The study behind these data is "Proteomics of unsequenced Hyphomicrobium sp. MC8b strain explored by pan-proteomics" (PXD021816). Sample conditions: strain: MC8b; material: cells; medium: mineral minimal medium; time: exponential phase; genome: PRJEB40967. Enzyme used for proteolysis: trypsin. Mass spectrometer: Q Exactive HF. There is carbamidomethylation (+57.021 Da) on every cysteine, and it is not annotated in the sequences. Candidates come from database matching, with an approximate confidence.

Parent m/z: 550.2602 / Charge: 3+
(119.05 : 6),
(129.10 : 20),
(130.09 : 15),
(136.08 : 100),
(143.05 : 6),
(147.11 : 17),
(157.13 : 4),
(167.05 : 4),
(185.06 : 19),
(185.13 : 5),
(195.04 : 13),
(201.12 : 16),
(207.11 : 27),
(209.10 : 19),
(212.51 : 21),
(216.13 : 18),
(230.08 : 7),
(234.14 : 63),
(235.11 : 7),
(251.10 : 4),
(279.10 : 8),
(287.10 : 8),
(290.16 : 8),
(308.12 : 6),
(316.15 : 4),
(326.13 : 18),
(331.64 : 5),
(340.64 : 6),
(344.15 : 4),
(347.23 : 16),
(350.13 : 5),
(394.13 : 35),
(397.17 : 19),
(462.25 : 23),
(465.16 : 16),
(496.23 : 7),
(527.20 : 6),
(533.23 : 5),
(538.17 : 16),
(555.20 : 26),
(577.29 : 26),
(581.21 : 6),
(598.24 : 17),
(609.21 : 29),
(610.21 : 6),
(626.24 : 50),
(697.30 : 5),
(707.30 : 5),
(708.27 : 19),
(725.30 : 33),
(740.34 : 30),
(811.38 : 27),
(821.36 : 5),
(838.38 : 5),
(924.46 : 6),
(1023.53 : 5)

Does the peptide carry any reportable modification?
No reportable modification.

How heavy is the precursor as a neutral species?
1647.759 Da, found by subtracting 1.00728 from the m/z and multiplying the difference by 3.

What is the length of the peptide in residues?
Its length is 15 residues.

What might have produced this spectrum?
DNGMHAVIAYDDLSK, 0.99

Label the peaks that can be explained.
136.08 -> Y immonium | 234.14 -> y2 | 626.24 -> b6 | 394.13 -> YDD internal | 725.30 -> b7 | 740.34 -> y6 | 609.21 -> b6-NH3 | 811.38 -> y7 | 207.11 -> AY-CO internal | 577.29 -> y5 | 555.20 -> b5 | 462.25 -> y4 | 129.10 -> y1-H2O | 397.17 -> GMHA internal | 708.27 -> b7-NH3 | 209.10 -> HA internal | 216.13 -> y2-H2O | 326.13 -> GMH internal | 147.11 -> y1 | 598.24 -> a6 | 538.17 -> b5-NH3 | 465.16 -> AYDD internal | 201.12 -> LS internal | 347.23 -> y3 | 130.09 -> y1-NH3 | 279.10 -> YD internal | 287.10 -> b3 | 235.11 -> AY internal | 230.08 -> b2 | 924.46 -> y8 | 527.20 -> a5 | 1023.53 -> y9 | 350.13 -> AYD internal | 697.30 -> a7 | 185.13 -> IA internal | 707.30 -> b7-H2O | 838.38 -> b8 | 821.36 -> b8-NH3 | 251.10 -> YD-CO internal | 344.15 -> DDL internal | 316.15 -> DLS internal | 157.13 -> IA-CO internal

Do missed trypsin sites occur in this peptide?
The peptide contains none.

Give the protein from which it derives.
ATP synthase subunit alpha (atpA, A0A1I7NTI0, Hyphomicrobium facile), residues 259 to 273; number of other genes with the same peptide: 1.